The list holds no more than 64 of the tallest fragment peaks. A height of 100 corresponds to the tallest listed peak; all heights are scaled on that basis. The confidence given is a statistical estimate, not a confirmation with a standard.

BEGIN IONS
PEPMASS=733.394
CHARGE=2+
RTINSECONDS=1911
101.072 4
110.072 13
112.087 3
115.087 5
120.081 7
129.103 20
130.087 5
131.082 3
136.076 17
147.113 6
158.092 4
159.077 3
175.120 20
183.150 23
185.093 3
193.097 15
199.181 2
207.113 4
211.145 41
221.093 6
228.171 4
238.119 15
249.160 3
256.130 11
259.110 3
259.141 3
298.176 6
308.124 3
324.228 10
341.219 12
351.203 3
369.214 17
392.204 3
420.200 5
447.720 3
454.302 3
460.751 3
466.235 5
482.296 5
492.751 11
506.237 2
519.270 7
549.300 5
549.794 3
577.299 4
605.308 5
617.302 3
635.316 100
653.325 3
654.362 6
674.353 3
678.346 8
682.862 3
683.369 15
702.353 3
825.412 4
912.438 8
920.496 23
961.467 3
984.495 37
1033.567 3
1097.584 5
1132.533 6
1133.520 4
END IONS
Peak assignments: y(1) 147.113; y(4) 466.235; y(9) 984.495; y(9)++ 492.751; y(10) 1097.584; y(12)++ 654.362; b(2) 159.077; b(3) 256.130; b(4) 369.214; b(5) 482.296; y(1)-H2O 129.103; y(1)-NH3 130.087; y(9)-CH4SO 920.496; y(9)-CH4SO++ 460.751; b(3)-H2O 238.119; b(4)-H2O 351.203; a(2) 131.082; a(4) 341.219; a(5) 454.302; internal SPL 298.176; internal PLL 324.228; internal PANH 420.200; internal PANHV 519.270; H immonium 110.072
Proposed peptide: ASPLLPANHVTM(ox)AK
Match confidence: 0.99
Formula: C64H108N18O19S; Calculated monoisotopic mass: 1464.7759 Da; Share of listed intensity explained: 39%; Backbone bonds with an ion: 6 of 13; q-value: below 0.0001; Source protein: Isoleucine--tRNA ligase, mitochondrial (IARS2, Q9NSE4); Protein positions: 373-386; Order not shown by the fragments: A1-S2, P6-V10, T11-A13

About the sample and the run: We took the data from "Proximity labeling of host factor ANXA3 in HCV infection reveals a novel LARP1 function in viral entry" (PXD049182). Sample details: organism: Homo sapiens; hepatitis C virus; strain: Huh7.5; material: cell lysate streptavidin pull-down; extract: biotinylated proteins, streptavidin enrichment, in-gel trypsin digest. Digestion was done with trypsin. Fragment spectra were generated by HCD and measured on Q Exactive.